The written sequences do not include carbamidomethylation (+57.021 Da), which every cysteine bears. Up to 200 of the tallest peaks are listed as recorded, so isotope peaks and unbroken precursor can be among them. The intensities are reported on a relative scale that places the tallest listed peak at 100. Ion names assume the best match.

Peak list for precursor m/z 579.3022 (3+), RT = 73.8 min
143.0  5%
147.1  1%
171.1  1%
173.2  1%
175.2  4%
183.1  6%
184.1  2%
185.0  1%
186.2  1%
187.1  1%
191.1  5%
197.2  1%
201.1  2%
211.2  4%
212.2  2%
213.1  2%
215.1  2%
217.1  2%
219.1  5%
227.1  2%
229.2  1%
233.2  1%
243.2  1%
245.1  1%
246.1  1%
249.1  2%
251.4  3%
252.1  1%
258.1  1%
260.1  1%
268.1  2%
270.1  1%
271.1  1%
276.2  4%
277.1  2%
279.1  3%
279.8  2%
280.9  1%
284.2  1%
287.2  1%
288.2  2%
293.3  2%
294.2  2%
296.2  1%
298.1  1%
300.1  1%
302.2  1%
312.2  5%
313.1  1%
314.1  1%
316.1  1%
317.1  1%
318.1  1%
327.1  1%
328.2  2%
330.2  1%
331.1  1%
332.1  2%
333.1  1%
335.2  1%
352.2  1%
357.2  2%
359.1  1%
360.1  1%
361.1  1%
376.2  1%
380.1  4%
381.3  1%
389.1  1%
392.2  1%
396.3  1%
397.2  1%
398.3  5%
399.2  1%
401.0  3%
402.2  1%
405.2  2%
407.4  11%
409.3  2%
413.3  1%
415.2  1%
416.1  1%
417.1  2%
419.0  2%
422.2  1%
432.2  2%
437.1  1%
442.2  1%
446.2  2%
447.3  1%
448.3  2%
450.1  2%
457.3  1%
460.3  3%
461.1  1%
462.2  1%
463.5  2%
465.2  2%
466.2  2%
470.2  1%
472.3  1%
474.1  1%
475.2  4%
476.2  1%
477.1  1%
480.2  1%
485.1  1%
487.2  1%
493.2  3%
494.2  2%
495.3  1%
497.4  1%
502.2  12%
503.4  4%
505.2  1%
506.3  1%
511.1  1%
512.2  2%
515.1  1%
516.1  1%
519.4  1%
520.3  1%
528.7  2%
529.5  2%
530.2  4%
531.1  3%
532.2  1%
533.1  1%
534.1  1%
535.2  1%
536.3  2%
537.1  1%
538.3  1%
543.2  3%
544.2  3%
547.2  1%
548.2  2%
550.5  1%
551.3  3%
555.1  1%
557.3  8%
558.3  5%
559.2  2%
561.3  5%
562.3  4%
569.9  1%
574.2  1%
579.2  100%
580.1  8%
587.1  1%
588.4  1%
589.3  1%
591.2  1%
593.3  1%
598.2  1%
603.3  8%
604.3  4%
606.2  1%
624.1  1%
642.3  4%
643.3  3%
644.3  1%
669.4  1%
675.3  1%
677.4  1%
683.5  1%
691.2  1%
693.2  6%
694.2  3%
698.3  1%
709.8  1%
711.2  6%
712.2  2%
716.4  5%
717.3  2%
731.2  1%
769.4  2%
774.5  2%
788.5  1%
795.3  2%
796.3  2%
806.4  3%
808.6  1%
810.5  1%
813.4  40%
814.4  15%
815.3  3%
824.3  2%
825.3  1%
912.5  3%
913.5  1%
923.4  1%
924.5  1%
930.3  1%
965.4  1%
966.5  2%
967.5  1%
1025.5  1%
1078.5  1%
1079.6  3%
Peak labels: 175.2 (y1 +R) | 276.2 (y2 +T) | 405.2 (y3 +E) | 502.2 (y4 +P) | 603.3 (y5 +T) | 716.4 (y6 +L) | 813.4 (y7 +P) | 407.4 (y7^2) | 912.5 (y8 +V) | 219.1 (b2 +SM) | 548.2 (b5 +LSE) | 711.2 (b6 +Y) | 824.3 (b7 +I) | 923.4 (b8 +V) | 398.3 (y7-H2O^2) | 530.2 (b5-H2O) | 693.2 (b6-H2O) | 191.1 (a2) | 503.4 (y4 isotope) | 604.3 (y5 isotope) | 694.2 (b6-H2O isotope) | 712.2 (b6 isotope) | 717.3 (y6 isotope) | 814.4 (y7 isotope) | 825.3 (b7 isotope) | 913.5 (y8 isotope)
Candidates:
#1 SMLSEYIVPLTPETR: very strong, 99%
Modifications: none; Molecular formula: C77H126N18O25S; Mass error: -0.8 ppm; Intensity explained: 29%; Bonds covered: 11 of 14; Species: Homo sapiens; Precursor neutral mass: 1734.885 Da

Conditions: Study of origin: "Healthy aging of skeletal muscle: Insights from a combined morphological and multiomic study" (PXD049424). Species of origin: Homo sapiens. Sample conditions: material: skeletal muscle biopsy; clinical group: healthy (no neuromuscular disorder); extract: whole tissue protein lysate, tryptic digest. Digestion was done with trypsin. Instrument = Orbitrap Fusion Lumos; fragmentation = HCD. The fragment scans are low resolution (about ±0.5 m/z).